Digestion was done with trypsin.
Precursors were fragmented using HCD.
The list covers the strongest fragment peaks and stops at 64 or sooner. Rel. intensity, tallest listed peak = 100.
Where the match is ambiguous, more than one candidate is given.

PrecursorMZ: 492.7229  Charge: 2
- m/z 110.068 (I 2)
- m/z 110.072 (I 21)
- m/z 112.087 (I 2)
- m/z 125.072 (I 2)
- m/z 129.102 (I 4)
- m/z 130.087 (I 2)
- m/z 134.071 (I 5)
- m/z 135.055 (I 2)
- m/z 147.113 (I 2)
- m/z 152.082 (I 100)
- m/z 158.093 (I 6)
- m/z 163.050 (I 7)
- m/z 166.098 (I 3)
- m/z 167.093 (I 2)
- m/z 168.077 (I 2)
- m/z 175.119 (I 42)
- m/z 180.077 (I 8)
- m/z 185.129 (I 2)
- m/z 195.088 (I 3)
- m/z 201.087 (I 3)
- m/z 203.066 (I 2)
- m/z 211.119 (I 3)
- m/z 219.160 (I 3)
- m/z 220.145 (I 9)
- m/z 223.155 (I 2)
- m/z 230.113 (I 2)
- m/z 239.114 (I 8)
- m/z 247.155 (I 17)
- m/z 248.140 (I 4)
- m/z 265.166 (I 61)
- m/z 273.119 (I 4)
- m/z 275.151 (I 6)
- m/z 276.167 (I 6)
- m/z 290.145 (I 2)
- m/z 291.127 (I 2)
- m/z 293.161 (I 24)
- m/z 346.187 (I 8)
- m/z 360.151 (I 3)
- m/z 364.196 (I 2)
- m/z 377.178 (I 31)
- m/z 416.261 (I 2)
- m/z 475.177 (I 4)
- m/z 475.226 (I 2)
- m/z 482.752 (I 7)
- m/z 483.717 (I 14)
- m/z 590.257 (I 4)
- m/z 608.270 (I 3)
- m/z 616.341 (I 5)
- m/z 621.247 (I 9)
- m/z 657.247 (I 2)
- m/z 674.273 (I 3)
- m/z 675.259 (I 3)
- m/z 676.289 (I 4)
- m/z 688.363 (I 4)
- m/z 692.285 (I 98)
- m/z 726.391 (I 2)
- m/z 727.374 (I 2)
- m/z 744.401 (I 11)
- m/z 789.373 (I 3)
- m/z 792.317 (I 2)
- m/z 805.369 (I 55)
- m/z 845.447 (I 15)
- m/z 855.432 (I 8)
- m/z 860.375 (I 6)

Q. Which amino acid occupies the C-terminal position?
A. R = arginine.

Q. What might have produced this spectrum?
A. (+42.01)-HIAEDSDR (confidence 99%)

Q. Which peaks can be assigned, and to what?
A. 110.072 (immonium H) | 112.087 (immonium R-NH3) | 152.082 (a1) | 158.093 (y1-NH3) | 175.119 (y1) | 180.077 (b1) | 185.129 (internal IA) | 201.087 (internal AE) | 203.066 (internal DS) | 265.166 (a2) | 273.119 (y2-NH3) | 275.151 (b2-H2O) | 290.145 (y2) | 293.161 (b2) | 346.187 (b3-H2O) | 360.151 (y3-NH3) | 364.196 (b3) | 377.178 (y3) | 475.177 (y4-NH3) | 475.226 (b4-H2O) | 483.717 (precursor-H2O(2+)) | 590.257 (b5-H2O) | 608.270 (b5) | 621.247 (y5) | 674.273 (y6-H2O) | 675.259 (y6-NH3) | 692.285 (y6) | 792.317 (b7-H2O) | 805.369 (y7)

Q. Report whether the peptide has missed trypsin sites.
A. None present.

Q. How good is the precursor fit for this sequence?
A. Referenced to the computed m/z of 492.7227, the error is +0.4 ppm.

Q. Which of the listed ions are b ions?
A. b1, b2, b3 and b5.